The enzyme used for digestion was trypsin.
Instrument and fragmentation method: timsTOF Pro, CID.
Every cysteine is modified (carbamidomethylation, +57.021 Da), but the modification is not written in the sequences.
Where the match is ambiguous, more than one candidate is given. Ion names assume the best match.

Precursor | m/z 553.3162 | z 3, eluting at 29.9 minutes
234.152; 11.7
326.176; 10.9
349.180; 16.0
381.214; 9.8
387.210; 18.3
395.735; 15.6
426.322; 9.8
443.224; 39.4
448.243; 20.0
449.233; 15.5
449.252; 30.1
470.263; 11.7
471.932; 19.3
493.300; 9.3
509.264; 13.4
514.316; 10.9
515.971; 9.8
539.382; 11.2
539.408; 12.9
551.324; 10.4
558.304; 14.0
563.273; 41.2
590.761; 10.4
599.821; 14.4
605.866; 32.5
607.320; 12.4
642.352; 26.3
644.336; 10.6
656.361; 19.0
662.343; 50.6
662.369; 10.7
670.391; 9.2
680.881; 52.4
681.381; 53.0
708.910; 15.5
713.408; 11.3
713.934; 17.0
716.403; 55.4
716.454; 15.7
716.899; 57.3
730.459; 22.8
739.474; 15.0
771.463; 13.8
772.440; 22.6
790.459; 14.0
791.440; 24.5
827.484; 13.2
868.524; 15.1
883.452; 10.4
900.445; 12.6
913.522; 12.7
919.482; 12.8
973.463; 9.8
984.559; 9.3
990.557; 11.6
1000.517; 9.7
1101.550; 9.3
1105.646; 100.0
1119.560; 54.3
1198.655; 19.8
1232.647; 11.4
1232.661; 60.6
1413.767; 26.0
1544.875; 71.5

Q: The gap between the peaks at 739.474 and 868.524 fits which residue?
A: The gap amounts to 129.050; the matching residue is glutamate (E) at residue mass 129.043.

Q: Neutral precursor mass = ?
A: The value is 1656.927 Da, the product of (m/z − 1.00728) and 3.

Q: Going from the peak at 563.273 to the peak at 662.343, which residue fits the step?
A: The two peaks differ by 99.070; this matches valine (V), residue mass 99.068.

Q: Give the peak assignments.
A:
* 1544.88 = y14
* 716.90 = y13++ isotope
* 716.40 = y13++
* 1119.56 = y10
* 681.38 = y12++ isotope
* 680.88 = y12++
* 662.34 = y6
* 563.27 = y5
* 605.87 = b11++
* 1413.77 = y13-H2O
* 772.44 = y7-H2O
* 448.24 = y4
* 387.21 = y7-NH3++
* 349.18 = y3
* 868.52 = b8
* 739.47 = b7
* 539.41 = b5
* 919.48 = y8
* 234.15 = y2
* 1232.65 = y11
* 644.34 = y6-H2O
* 1101.55 = y10-H2O

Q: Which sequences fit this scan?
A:
1. LLAKLEAEKVDVDSK - 99%

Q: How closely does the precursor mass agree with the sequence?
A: m/z (calc) = 553.3172; error = -1.8 ppm.